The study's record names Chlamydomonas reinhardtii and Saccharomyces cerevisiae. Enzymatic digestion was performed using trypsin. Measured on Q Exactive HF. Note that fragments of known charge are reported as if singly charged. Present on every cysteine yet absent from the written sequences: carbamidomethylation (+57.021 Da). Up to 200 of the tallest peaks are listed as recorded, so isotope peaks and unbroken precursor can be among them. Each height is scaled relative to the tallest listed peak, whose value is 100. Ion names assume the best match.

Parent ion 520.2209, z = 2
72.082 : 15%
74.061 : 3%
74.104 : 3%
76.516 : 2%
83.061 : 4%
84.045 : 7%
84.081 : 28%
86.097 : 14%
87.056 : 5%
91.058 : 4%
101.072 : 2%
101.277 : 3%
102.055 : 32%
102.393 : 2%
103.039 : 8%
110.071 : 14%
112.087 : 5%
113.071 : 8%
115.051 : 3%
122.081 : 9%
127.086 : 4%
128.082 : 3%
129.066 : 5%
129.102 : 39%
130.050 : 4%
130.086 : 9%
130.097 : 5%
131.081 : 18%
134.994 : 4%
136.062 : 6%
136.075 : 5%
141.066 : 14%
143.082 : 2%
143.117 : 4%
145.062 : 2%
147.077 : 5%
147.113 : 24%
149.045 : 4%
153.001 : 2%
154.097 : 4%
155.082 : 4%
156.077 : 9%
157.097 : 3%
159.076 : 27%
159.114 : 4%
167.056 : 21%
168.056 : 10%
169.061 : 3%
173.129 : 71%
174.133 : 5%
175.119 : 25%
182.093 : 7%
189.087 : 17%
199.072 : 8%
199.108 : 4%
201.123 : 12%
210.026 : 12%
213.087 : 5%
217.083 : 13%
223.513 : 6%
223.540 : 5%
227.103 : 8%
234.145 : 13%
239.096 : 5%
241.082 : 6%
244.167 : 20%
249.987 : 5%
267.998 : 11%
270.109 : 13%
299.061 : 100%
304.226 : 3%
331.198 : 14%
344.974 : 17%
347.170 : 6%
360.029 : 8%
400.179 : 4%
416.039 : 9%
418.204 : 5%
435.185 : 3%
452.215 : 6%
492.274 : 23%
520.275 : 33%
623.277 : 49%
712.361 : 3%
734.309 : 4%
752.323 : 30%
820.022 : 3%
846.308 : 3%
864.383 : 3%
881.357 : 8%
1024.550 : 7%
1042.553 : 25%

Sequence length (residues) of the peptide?
Its length is 9 residues.

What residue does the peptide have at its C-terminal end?
Lysine, K.

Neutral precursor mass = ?
It comes to 1038.427 Da, via (m/z − 1.00728) × 2.

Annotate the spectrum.
84.045: imm. E-H2O, 84.081: imm. K-NH3, 87.056: imm. N, 102.055: imm. E, 129.102: y(1)-H2O, 130.086: y(1)-NH3, 131.081: a(2), 141.066: b(2)-H2O, 147.113: y(1), 159.076: b(2), 234.145: y(2), 270.109: b(3)-H2O, 435.185: y(3)-NH3, 452.215: y(3), 623.277: y(5), 734.309: y(6)-H2O, 752.323: y(6), 881.357: y(7)

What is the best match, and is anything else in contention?
ASEEGNW(+31.99)SK
Conf.: 0.90

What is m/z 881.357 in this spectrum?
The signal at m/z 881.357 corresponds to y(7), namely the last 7 residues (EEGNWSK), charge 1+.